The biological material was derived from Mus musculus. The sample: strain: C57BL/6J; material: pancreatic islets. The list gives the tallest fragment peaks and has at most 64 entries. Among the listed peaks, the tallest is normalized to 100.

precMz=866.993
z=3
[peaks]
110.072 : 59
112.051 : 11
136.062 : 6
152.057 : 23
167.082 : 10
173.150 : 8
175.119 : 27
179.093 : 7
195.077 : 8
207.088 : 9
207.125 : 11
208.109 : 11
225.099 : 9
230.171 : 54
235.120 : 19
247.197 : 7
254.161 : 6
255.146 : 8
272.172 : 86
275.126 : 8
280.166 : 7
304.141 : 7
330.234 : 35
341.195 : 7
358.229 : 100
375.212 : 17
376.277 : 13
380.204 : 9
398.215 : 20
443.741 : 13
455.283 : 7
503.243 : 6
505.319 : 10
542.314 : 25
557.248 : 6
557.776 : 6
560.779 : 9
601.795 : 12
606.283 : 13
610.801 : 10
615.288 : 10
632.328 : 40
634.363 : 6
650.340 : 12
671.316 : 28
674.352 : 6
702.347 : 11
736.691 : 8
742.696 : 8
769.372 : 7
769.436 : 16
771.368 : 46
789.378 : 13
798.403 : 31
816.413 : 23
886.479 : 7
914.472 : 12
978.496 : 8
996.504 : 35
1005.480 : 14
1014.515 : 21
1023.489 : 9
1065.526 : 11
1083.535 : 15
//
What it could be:
1. (+229.16)-QPSC(+57.02)SPHHS(+79.97)PT(+79.97)PS(+79.97)PHGS(+79.97)PR [65%]
2. (+229.16)-QPSC(+57.02)S(+79.97)PHHS(+79.97)PT(+79.97)PSPHGS(+79.97)PR [25%]
3. (+229.16)-QPSC(+57.02)S(+79.97)PHHSPT(+79.97)PS(+79.97)PHGS(+79.97)PR [5%]
Taxon: Mus musculus
Measured neutral mass: 2597.957 Da
Fragment assignments (best match): 175.12 (y1); 272.17 (y2); 358.23 (b1); 455.28 (b2); 542.31 (b3); 702.35 (b4); 789.38 (b5); 1023.49 (b7); 254.16 (y2-18); 255.15 (y2-17); 341.20 (y3-98); 398.22 (y4-98); 632.33 (y6-98); 771.37 (b5-18); 1005.48 (b7-18); 503.24 (b7-18^2); 615.29 (b9-98^2); 330.23 (a1); 674.35 (a4); 207.13 (PH-28 internal); 235.12 (PH internal); 275.13 (HH internal); 110.07 (immonium H); 230.17 (cleaved tag)